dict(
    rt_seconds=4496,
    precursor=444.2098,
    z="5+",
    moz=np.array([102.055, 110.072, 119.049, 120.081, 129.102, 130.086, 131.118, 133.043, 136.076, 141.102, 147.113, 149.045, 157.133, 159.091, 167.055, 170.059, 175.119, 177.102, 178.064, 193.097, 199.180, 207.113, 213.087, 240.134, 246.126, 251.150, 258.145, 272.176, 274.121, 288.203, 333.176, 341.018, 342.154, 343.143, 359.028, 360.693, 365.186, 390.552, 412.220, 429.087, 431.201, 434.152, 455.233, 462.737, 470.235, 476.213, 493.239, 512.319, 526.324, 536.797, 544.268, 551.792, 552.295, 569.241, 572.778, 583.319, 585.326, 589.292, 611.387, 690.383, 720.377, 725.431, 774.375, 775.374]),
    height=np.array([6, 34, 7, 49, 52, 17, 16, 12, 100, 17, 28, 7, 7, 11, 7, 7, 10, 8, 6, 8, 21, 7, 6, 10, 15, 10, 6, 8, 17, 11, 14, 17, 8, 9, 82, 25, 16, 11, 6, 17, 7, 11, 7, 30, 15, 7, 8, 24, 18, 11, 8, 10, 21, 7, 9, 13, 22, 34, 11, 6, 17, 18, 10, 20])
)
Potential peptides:
* LC(+57.02)C(+57.02)LEKGPN(+0.98)GYGFHLHGEK - high
Modifications: carbamidomethylation on C2, carbamidomethylation on C3 and deamidation on N9
Formula: C97H145N27O29S2
Theoretical neutral mass: 2216.0143 Da
Mass error: -0.8 ppm
Matched intensity: 47%
Precursor neutral mass: 2216.013 Da
Interpreted peaks: 147.113 y1, 333.176 y3, 470.235 y4, 583.319 y5, 720.377 y6, 360.693 y6^2, 462.737 y8^2, 544.268 y9^2, 572.778 y10^2, 274.121 b2, 434.152 b3, 431.201 b7^2, 129.102 y1-H2O, 130.086 y1-NH3, 258.145 y2-H2O, 246.126 a2, 342.154 int GFH, 412.220 int EKGP, 102.055 imm(E), 110.072 imm(H), 120.081 imm(F), 133.043 imm(C(cam)), 136.076 imm(Y)

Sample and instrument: The sample originates from Mus musculus. The sample: genotype: wild type; material: kidney; extract: integral membrane fraction (carbonate-extracted); time: adult. Proteins were digested with trypsin.